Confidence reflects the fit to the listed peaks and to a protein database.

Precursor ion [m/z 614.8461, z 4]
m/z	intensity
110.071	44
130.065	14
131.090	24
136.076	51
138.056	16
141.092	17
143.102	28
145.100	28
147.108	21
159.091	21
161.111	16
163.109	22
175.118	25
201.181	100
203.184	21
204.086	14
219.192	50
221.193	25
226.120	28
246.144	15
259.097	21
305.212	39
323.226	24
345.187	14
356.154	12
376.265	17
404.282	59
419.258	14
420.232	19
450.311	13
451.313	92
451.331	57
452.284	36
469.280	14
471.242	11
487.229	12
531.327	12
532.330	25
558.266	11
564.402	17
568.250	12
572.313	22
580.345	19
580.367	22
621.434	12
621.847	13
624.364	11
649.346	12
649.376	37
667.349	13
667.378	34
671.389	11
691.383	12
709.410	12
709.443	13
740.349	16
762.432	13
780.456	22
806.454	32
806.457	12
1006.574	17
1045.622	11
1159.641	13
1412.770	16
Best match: (+304.21)-FQSLPGAFNASLIPEEK(+304.21), 99%
PTMs: an iTRAQ 8-plex tag on the N-terminus and an iTRAQ 8-plex tag on K17 | Formula: C99[13C]14H178N26[15N]2O32 | Matched intensity: 15% | Source protein: 1,3-beta-glucan synthase (Ahy_A04g017064, A0A445D9U5) | Taxon: Arachis hypogaea | Precursor neutral mass: 2455.355 Da
Labelled peaks: tag ion = 305.212, b1 = 452.284, b2 = 580.345, y2 = 580.367, b3-H2O = 649.376, b3 = 667.378, y3 = 709.410, b4 = 780.456, y4 = 806.457

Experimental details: Sample: Arachis hypogaea. iTRAQ-labelled peptides pooled, fractionated by high-pH (pH 9.8) reversed-phase HPLC on a Prominence system, fractions analysed on a TripleTOF 5600. Sample conditions: run type: fraction series; material: shell; extract: high-pH reversed-phase peptide fraction; itraq channels: mixed treatment conditions. Protein digestion was performed with trypsin. Spectrometer: TripleTOF 5600.